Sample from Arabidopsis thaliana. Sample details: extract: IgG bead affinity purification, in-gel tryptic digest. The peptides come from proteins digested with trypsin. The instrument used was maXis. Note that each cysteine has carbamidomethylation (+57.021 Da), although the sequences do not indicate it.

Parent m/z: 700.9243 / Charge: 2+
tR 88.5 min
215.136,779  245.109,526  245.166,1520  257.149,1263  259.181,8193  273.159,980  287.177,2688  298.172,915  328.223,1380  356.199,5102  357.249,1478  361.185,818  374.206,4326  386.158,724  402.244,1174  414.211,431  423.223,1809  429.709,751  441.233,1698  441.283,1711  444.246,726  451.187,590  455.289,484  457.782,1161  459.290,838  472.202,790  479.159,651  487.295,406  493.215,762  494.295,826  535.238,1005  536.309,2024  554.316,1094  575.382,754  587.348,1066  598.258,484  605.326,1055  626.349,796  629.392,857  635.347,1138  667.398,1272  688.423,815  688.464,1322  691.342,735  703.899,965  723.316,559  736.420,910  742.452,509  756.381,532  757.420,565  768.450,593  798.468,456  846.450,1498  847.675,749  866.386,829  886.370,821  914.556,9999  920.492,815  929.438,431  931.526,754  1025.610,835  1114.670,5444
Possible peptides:
1. (+26)-IFSLPELTLITK	very weak
Measured neutral mass: 1399.834 Da
Interpreted peaks: 914.556: y8 | 259.181: a2 | 1114.670: y10 | 356.199: b3-H2O | 374.206: b3 | 287.177: b2 | 441.233: internal PELT | 328.223: internal LTL | 688.464: y6 | 457.782: y8++ | 554.316: internal PELTL | 575.382: y5 | 487.295: b4